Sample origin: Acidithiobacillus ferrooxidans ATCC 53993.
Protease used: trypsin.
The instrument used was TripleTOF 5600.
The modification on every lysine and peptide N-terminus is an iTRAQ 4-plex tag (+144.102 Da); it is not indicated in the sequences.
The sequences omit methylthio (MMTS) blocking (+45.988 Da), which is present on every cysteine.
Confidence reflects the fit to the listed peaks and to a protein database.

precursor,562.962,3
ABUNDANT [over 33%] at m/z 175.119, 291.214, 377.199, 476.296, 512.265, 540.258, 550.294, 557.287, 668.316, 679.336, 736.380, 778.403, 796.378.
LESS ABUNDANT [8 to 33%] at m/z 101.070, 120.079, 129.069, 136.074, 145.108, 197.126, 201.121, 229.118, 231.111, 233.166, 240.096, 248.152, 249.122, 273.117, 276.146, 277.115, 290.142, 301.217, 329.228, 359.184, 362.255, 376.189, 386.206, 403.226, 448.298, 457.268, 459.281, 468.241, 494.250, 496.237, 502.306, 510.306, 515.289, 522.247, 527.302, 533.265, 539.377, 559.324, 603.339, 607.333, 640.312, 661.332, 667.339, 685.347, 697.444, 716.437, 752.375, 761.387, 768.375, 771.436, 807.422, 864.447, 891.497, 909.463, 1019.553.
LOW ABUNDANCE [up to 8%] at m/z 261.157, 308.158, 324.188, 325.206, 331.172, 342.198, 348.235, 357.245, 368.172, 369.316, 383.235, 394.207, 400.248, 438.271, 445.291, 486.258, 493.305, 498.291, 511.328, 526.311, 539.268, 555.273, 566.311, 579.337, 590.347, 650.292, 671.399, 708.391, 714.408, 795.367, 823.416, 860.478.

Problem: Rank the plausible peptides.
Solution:
1) MTYQQLVEFLDR, 99%

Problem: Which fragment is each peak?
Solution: imm(Q) 101.070, imm(F) 120.079, imm(Y) 136.074, intact tag 145.108, y1 175.119, internal VE-CO 201.121, internal VE 229.118, internal FL-CO 233.166, a1 248.152, internal EF-CO 249.122, internal FL 261.157, y2-NH3 273.117, b1 276.146, internal EF 277.115, y2 290.142, internal LVE-H2O 324.188, y5-H2O²⁺ 331.172, internal LVE 342.198, b2-H2O 359.184, b2 377.199, y3-NH3 386.206, y3 403.226, a3 512.265, b3-H2O 522.247, y4-NH3 533.265, b3 540.258, y4 550.294, parent-NH3³⁺ 557.287, y5-H2O 661.332, b4 668.316, y5 679.336, y6-NH3 761.387, a5 768.375, y6 778.403, b5 796.378, y7 891.497, b6 909.463, y8 1019.553

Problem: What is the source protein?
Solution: Uncharacterized protein (DN052_14835, A0A2W1JZT8), residues 1 to 12.

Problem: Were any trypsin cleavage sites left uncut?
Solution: Missed sites: 0.